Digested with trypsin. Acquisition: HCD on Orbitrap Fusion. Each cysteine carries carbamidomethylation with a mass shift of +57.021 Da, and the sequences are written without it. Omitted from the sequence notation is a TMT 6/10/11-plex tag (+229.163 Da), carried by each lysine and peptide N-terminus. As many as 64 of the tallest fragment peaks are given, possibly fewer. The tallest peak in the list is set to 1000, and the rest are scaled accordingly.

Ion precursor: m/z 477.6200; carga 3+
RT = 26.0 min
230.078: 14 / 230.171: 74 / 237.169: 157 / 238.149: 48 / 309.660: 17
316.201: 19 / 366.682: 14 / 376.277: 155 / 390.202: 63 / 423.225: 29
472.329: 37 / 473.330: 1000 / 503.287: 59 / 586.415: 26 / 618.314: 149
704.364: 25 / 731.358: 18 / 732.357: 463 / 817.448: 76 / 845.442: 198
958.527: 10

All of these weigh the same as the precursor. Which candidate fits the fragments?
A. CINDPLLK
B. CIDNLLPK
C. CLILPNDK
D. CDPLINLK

Answer B: CIDNLLPK.

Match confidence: 0.99
Marked peaks: 230.078 -> internal DN | 230.171 -> whole tag | 237.169 -> y2^2+ | 376.277 -> y1 | 390.202 -> b1 | 473.330 -> y2 | 503.287 -> b2 | 586.415 -> y3 | 618.314 -> b3 | 704.364 -> a4 | 732.357 -> b4 | 817.448 -> a5 | 845.442 -> b5 | 958.527 -> b6